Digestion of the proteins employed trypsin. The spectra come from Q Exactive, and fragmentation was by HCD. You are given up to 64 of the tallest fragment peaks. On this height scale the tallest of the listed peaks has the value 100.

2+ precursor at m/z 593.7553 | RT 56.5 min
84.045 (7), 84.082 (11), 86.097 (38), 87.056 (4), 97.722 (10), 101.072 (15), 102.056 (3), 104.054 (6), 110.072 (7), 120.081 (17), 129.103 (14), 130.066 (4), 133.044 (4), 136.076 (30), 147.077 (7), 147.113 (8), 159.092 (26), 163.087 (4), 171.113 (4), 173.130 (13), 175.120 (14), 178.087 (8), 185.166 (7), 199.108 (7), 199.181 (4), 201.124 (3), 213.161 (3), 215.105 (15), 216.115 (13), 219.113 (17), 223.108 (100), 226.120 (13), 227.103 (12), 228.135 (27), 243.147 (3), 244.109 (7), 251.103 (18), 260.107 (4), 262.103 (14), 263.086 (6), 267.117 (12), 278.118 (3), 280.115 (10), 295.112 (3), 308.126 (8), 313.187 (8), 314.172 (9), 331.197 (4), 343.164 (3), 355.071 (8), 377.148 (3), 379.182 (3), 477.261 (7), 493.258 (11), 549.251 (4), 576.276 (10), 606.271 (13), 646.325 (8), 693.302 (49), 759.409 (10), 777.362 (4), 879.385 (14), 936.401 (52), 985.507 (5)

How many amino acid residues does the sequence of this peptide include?
Number of residues: 10.

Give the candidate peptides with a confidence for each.
SYGWSGNMER - firm

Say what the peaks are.
a2 223.11, y8 936.40, y6 693.30, immonium Y 136.08, immonium W 159.09, b2 251.10, y7 879.39, y1 175.12, y5 606.27, internal GW-CO 216.12, b3 308.13, internal GW 244.11, immonium E-H2O 84.05, immonium M 104.05, y4 549.25, immonium N 87.06, immonium E 102.06